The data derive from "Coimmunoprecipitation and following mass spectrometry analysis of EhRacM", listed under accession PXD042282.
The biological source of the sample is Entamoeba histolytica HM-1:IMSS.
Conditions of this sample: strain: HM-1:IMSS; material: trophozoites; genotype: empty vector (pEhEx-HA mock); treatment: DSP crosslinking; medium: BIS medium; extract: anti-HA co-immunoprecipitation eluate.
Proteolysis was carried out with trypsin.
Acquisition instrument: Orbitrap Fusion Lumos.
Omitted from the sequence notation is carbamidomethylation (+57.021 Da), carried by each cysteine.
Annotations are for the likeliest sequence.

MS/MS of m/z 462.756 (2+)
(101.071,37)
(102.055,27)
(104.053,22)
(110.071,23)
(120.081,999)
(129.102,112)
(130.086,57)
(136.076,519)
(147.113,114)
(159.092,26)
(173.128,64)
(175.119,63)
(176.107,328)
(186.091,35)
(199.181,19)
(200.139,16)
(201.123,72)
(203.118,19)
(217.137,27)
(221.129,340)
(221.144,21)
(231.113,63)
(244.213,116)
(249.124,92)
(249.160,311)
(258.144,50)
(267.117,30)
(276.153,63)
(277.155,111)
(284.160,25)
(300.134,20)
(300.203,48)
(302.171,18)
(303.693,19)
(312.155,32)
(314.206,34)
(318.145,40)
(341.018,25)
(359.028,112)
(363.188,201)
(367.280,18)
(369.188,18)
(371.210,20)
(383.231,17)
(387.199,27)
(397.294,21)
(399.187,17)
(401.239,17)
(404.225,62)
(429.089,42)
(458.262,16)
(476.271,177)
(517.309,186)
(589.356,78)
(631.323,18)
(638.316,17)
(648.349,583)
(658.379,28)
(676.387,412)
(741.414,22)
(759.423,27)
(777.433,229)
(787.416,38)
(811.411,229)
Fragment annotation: 147.113 [y(1) +K] | 276.153 [y(2) +E] | 363.188 [y(3) +S] | 476.271 [y(4) +L] | 589.356 [y(5) +I] | 676.387 [y(6) +S] | 777.433 [y(7) +T] | 249.124 [b(2) +FT] | 129.102 [y(1)-H2O] | 130.086 [y(1)-NH3] | 258.144 [y(2)-H2O] | 458.262 [y(4)-H2O] | 658.379 [y(6)-H2O] | 759.423 [y(7)-H2O] | 231.113 [b(2)-H2O] | 318.145 [b(3)-H2O] | 221.129 [a(2)] | 173.128 [internal SI-CO] | 201.123 [internal SI] | 284.160 [internal TSI-H2O] | 302.171 [internal TSI] | 314.206 [internal SIL] | 401.239 [internal SILS] | 102.055 [Imm-E] | 120.081 [Imm-F]
Candidates, best first:
1. FTSILSEK (high)
Monoisotopic mass: 923.4964 Da
Bond coverage: 7 of 7
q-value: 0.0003
Protein match: Multidrug resistance protein, putative (EHI_100320, C4M0V2)
Protein positions: 1201-1208
Observed mass: 923.497 Da